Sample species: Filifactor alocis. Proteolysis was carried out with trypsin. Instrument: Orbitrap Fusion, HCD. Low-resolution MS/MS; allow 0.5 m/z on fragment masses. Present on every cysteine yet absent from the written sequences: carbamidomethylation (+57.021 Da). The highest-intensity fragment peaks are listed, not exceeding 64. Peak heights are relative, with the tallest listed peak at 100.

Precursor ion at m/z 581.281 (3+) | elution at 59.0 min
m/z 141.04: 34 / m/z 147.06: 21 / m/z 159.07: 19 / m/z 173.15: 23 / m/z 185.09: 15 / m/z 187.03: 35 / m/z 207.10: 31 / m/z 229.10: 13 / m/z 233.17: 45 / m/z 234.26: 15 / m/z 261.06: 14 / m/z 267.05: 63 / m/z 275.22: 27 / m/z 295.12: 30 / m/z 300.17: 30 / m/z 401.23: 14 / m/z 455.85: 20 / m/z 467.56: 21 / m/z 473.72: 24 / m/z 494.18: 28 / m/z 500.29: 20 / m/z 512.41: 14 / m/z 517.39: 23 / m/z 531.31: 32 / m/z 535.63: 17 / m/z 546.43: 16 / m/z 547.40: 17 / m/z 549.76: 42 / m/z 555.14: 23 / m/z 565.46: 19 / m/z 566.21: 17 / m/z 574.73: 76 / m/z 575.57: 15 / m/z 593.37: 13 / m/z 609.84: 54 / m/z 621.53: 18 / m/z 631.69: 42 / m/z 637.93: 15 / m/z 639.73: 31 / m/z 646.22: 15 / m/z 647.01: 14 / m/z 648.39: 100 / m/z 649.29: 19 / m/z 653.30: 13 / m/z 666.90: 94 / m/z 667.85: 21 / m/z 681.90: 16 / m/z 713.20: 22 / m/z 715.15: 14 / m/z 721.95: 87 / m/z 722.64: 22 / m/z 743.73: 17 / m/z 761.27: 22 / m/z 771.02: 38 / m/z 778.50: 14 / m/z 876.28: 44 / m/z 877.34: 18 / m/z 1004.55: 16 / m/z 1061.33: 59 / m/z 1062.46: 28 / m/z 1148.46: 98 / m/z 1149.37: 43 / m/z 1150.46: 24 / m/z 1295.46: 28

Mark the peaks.
* 147.06 = y1 +K
* 275.22 = y2 +K
* 517.39 = y4 +EI
* 646.22 = y5 +E
* 761.27 = y6 +D
* 876.28 = y7 +D
* 1004.55 = y8 +Q
* 1061.33 = y9 +G
* 531.31 = y9^2+
* 1148.46 = y10 +S
* 574.73 = y10^2+
* 1295.46 = y11 +F
* 648.39 = y11^2+
* 721.95 = y12^2+ +F
* 778.50 = y13^2+ +I
* 187.03 = b2 +AD
* 300.17 = b3 +I
* 500.29 = y4-NH3
* 159.07 = a2
* 653.30 = a6
* 877.34 = y7 M+1
* 1062.46 = y9 M+1
* 1149.37 = y10 M+1

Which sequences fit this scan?
#1 ADIFFSGQDDEEIKK (prob. 0.99)

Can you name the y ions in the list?
y1, y2, y4, y5, y6, y7, y8, y9, y10, y11, y12 and y13.

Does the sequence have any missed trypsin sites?
After K14; 1 in total.

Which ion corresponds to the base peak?
The ion at m/z 648.39 is y11^2+, corresponding to the last 11 residues (FSGQDDEEIKK), charge 2+.

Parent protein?
Uncharacterized protein (HMPREF0389_01339, D6GTA1), residues 92 to 106.